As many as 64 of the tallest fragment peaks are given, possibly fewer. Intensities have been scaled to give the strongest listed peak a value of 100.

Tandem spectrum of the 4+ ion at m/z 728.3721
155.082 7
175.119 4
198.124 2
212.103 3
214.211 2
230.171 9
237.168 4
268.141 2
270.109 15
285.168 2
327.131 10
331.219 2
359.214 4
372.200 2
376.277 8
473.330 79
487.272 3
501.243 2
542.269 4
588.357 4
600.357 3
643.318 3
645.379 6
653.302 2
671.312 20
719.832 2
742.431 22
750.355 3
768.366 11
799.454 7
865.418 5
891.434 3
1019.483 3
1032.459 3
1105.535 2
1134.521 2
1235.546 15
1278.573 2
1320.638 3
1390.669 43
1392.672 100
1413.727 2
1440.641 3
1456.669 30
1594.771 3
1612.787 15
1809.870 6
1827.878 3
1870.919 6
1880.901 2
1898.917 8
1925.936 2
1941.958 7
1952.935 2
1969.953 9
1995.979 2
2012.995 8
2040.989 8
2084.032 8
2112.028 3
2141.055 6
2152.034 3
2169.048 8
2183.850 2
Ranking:
* QRQEEPPPGPQRPDQSAAAAGPGDPK[TMT6plex] (confident, 99%)
Molecular formula: C120[13C]4H197N38[15N]O42
Monoisotopic mass: 2909.4583 Da
Cleavages seen: 17 of 25
From protein: Telomerase RNA component interacting RNase (TRIR, Q9BQ61)
Residues the ladder does not order: Q1-R2, Q3-E4, P8-P13, Q15-S16
Assignments: 473.330 -> y2 | 742.431 -> y5 | 671.312 -> b5 | 1612.787 -> b14 | 270.109 -> internal PGD | 768.366 -> b6 | 327.131 -> internal GPGD | 1969.953 -> b18 | 230.171 -> tag ion | 2040.989 -> b19 | 2012.995 -> a19 | 2084.032 -> a20 | 376.277 -> y1 | 2169.048 -> b21 | 1898.917 -> b17 | 1941.958 -> a18 | 799.454 -> y6 | 155.082 -> internal PG | 1809.870 -> b16-H2O | 645.379 -> y4 | 2141.055 -> a21 | 1870.919 -> a17 | 865.418 -> b7 | 237.168 -> y2++ | 542.269 -> b4 | 588.357 -> y3 | 750.355 -> b6-H2O | 1827.878 -> b16 | 212.103 -> internal GPG | 2112.028 -> b20 | 643.318 -> a5 | 2152.034 -> b21-NH3 | 1594.771 -> b14-H2O | 1952.935 -> b18-NH3 | 501.243 -> b9-H2O++ | 653.302 -> b5-H2O | 268.141 -> b2-NH3 | 1880.901 -> b17-H2O | 285.168 -> b2 | 1413.727 -> y13

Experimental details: Origin (species): Homo sapiens. Conditions of this sample: strain: iPSC line with NKX2-1 GFP and SFTPC tdTomato reporters; material: iPSC-derived alveolar epithelial type 2 cells; genotype: doxycycline-inducible KRAS G12D in AAVS1; extract: whole proteome; tmt mix: doxycycline vs vehicle. Protease: trypsin. Spectra from Q Exactive HF-X. Charge deconvolution was applied to those fragments whose charge was readable.